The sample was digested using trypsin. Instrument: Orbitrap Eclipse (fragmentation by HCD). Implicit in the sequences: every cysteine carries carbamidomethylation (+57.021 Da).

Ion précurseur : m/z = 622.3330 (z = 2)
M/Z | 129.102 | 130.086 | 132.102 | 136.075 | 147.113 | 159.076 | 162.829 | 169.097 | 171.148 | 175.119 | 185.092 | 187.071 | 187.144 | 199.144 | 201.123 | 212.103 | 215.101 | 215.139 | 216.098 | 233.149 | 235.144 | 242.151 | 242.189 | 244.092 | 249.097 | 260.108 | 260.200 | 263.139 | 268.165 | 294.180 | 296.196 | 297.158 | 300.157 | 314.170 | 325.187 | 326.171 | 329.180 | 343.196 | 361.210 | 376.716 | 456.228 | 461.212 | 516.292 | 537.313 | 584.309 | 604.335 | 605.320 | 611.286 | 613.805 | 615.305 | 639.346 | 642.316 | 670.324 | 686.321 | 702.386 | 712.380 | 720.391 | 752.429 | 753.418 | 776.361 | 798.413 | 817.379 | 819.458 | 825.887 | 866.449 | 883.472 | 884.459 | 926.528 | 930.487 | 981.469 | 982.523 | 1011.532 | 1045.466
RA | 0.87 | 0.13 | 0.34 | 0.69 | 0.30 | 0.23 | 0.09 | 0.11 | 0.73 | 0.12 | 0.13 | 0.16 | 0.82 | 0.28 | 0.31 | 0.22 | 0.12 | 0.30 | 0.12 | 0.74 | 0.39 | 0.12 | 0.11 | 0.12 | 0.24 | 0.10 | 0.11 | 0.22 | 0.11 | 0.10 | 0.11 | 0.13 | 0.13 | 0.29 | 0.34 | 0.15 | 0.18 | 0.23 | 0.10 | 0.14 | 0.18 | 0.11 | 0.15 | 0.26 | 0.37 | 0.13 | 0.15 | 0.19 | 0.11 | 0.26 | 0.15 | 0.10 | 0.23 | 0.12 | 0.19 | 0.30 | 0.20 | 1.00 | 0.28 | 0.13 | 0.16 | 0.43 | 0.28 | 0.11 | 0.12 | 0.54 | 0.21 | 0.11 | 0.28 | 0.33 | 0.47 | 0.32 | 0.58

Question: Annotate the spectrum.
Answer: y1 +L 132.102, y2 +T 233.149, y3 +Q 361.210, b2 +DA 187.071, b3 +I 300.157, b6 +KPN 639.346, b7 +L 752.429, b7^2+ 376.716, b8 +M 883.472, b9 +Q 1011.532, y2-18 215.139, y3-18 343.196, y7-18 798.413, b8-17 866.449, a2 159.076, PNL internal 325.187, PNLM internal 456.228

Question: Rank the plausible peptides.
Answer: DAIKPNLMQTL [99%]